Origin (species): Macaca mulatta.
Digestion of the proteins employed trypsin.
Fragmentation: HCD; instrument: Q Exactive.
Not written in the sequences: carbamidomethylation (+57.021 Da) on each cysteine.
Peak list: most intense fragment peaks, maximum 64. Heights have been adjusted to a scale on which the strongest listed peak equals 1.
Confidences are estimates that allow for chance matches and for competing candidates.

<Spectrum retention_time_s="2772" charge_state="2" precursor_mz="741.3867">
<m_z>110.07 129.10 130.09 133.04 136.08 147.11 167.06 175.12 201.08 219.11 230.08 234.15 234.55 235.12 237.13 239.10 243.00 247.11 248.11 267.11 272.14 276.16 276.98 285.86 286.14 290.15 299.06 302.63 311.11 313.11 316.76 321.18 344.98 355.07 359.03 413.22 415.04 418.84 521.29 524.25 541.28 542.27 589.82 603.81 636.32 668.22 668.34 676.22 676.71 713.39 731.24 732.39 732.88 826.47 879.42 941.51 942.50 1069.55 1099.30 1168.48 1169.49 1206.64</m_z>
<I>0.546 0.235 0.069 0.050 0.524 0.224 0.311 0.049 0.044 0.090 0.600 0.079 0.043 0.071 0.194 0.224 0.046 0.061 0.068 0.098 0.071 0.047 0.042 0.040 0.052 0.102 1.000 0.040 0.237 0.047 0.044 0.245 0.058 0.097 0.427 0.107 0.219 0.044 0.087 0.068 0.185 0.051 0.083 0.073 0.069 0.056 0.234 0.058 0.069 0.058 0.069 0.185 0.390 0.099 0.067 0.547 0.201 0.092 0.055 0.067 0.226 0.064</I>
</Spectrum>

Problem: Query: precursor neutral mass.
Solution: Neutral mass: 1480.759 Da; formula: (m/z − 1.00728) × 2.

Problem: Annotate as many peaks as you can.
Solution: y1 147.11, y2 276.16, y3 413.22, y4 541.28, b2 272.14, b6 713.39, b7 826.47, b8 941.51, b9 1069.55, b10 1206.64, b10²⁺ 603.81, b11²⁺ 668.34, y1-H2O 129.10, y1-NH3 130.09, y4-NH3 524.25, precursor-H2O²⁺ 732.39, precursor-NH3²⁺ 732.88, immonium H 110.07

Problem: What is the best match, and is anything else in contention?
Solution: RDTINLLDQHEK
How sure: almost certain
Also possible: nothing close

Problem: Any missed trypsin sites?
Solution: n = 1; after R1.